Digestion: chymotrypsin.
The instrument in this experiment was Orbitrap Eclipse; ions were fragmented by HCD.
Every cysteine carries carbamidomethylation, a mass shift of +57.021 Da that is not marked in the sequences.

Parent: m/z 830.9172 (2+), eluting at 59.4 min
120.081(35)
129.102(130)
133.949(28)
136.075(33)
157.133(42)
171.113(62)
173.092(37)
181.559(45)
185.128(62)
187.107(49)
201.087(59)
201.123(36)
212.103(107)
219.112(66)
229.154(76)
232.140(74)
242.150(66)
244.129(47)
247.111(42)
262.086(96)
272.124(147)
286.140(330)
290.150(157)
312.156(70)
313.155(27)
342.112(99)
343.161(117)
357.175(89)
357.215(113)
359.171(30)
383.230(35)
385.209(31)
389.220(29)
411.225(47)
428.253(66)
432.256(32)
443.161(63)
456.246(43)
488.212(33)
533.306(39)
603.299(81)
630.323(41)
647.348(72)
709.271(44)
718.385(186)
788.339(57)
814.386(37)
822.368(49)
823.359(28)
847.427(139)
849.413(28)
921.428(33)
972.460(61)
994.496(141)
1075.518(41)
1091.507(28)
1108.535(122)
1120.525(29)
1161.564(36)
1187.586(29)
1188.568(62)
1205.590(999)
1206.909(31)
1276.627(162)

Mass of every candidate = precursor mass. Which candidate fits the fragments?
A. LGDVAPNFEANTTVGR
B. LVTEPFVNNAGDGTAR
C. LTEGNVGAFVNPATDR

A: LGDVAPNFEANTTVGR. b and y ions matched: 15 for A, 0 for B and 1 for C.

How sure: 0.99
Ion assignments: [(120.081, "immonium F"), (171.113, "b2+"), (173.092, "int. EA-CO"), (201.087, "int. EA"), (201.123, "int. TV"), (212.103, "int. PN"), (232.140, "y2+"), (272.124, "int. GDV"), (286.140, "b3+"), (343.161, "int. GDVA"), (357.215, "a4+"), (359.171, "int. PNF"), (385.209, "b4+"), (428.253, "a5+"), (432.256, "y4+"), (456.246, "b5+"), (488.212, "int. PNFE"), (533.306, "y5+"), (603.299, "y11++"), (630.323, "y6-NH3+"), (647.348, "y6+"), (718.385, "y7+"), (847.427, "y8+"), (994.496, "y9+"), (1091.507, "y10-NH3+"), (1108.535, "y10+"), (1187.586, "y11-H2O+"), (1188.568, "y11-NH3+"), (1205.590, "y11+"), (1276.627, "y12+")]